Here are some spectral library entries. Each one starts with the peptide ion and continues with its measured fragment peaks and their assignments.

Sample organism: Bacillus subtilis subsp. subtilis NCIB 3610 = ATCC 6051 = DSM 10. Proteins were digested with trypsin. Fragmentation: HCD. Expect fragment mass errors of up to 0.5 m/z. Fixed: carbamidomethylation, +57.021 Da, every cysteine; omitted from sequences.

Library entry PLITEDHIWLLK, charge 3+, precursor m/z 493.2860
201.1 / 8
211.1 / 59 b2
213.1 / 10
215.2 / 21
217.2 / 16
227.2 / 16
228.2 / 14
230.0 / 12
231.0 / 9
234.1 / 8
235.2 / 9
243.2 / 9
245.1 / 16
249.1 / 18
258.1 / 11
260.2 / 33 y2
261.3 / 9
267.1 / 8
272.3 / 10
278.4 / 9
283.2 / 10
288.1 / 8
300.2 / 17
301.1 / 8
324.2 / 14 b3
327.0 / 12
328.2 / 11
338.3 / 8
346.1 / 9
347.1 / 9
364.1 / 17
373.2 / 9 y3
380.1 / 19
384.2 / 10
387.1 / 10
389.2 / 9
390.0 / 10
392.2 / 8
394.0 / 8
403.6 / 23
404.3 / 8
406.1 / 11
407.3 / 11
408.2 / 11
422.2 / 9
429.5 / 11
437.0 / 8
444.2 / 13
445.3 / 11
448.1 / 12
457.0 / 13
458.2 / 15
460.5 / 13 b8++
462.1 / 12
462.9 / 21 y7++
465.2 / 20
475.2 / 25
484.4 / 19
487.4 / 16 precursor-H2O+++
517.1 / 15
518.2 / 9
519.1 / 9
527.5 / 17 y8++
539.5 / 9
553.5 / 22 b9++
559.2 / 35 y4
560.3 / 18 y4 isotope
562.1 / 12
568.2 / 10
569.1 / 12
575.3 / 16
577.9 / 80 y9++
586.0 / 8
596.1 / 15
609.9 / 24 b10++
625.7 / 15
630.2 / 9
634.5 / 100 y10++
657.4 / 11
658.3 / 12
659.3 / 16
669.2 / 13 b6
672.3 / 16 y5
681.4 / 9
682.5 / 11
691.1 / 44 y11++
704.3 / 15
709.2 / 18
729.3 / 10
758.3 / 14
775.3 / 14
806.3 / 9 b7
809.8 / 9
895.3 / 20
924.4 / 14 y7
1008.4 / 17
1009.1 / 8
1053.7 / 10 y8
1154.5 / 19 y9
1155.7 / 15
How sure: 0.99

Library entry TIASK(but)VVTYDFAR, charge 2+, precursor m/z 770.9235
201.2 / 8
213.2 / 6
215.2 / 54 b2
227.1 / 41
228.0 / 7
229.1 / 17 y2-NH3
235.2 / 13
237.2 / 6
239.2 / 7
243.2 / 9
246.2 / 15 y2
268.1 / 11 b3-H2O
269.1 / 16
270.1 / 14
280.2 / 14
286.1 / 61 b3
298.1 / 57
310.1 / 7
312.0 / 7
313.3 / 11
316.1 / 6
326.2 / 9
339.3 / 12
340.3 / 24
345.0 / 6 a4
346.0 / 6
354.2 / 9
355.2 / 7
357.1 / 29
358.1 / 7
366.2 / 8
373.1 / 9 b4
376.2 / 8
380.1 / 6
382.0 / 6
383.1 / 17
385.2 / 7
393.3 / 65 y3
394.3 / 19 y3 isotope
395.2 / 6
399.3 / 7
411.3 / 31
416.2 / 16
423.2 / 9
425.5 / 8
430.2 / 7
439.1 / 9
455.2 / 6
456.2 / 16
478.9 / 6
480.4 / 7
482.1 / 13
508.3 / 9 y4
516.0 / 6
526.3 / 11
553.2 / 7 b5-H2O
555.5 / 13
571.2 / 15 b5
579.2 / 21
584.9 / 14 y9++
588.1 / 5
608.1 / 6
612.1 / 6
616.4 / 7
622.3 / 7
625.2 / 8
628.5 / 30 y10++
635.0 / 7
638.3 / 6
641.1 / 7
642.3 / 8
654.7 / 11
664.0 / 47 y11++
670.2 / 17 b6
671.2 / 20 y5
672.2 / 7 y5 isotope
716.2 / 20
720.6 / 6
725.7 / 7
728.3 / 7
753.3 / 15
754.3 / 9
761.9 / 11 precursor-H2O++
788.3 / 7
845.4 / 15
846.3 / 8
852.3 / 6
863.4 / 8
871.3 / 100 y7
872.3 / 20 y7 isotope
872.9 / 6
970.5 / 84 y8
971.7 / 14 y8 isotope
1014.6 / 6
1031.4 / 60
1032.5 / 21
1130.4 / 42
1131.3 / 14
1168.6 / 21 y9
1169.6 / 6 y9 isotope
How sure: 0.90